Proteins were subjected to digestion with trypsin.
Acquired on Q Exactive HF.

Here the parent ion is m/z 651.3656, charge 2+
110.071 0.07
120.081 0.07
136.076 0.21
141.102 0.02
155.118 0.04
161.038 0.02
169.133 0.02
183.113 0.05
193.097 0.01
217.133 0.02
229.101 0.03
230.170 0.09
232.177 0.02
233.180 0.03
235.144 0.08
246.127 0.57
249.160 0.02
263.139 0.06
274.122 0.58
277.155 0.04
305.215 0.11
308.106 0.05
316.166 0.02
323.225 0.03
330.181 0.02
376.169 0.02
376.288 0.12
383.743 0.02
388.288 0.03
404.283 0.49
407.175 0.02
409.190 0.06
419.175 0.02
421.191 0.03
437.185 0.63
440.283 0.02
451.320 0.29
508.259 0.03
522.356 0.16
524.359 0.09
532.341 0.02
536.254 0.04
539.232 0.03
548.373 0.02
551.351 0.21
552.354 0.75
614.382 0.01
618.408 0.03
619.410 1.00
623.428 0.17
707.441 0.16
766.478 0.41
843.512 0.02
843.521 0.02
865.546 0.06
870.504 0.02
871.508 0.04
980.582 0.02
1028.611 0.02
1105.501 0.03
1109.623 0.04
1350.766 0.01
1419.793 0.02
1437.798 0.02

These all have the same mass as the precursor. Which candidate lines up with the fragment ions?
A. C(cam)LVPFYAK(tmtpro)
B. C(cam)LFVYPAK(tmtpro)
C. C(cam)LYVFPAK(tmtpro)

C, which is C(cam)LYVFPAK(tmtpro).

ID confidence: confident, 99%
Matched peaks:
120.081: imm F
136.076: imm Y
235.144: int. YV-CO
246.127: a(2)
249.160: int. LY-CO
263.139: int. YV
274.122: b(2)
277.155: int. LY
305.215: intact tag
316.166: int. FPA
383.743: y(4)(2+)
409.190: a(3)
419.175: b(3)-H2O
437.185: b(3)
451.320: y(1)
508.259: a(4)
522.356: y(2)
536.254: b(4)
619.410: y(3)
766.478: y(4)
865.546: y(5)
1028.611: y(6)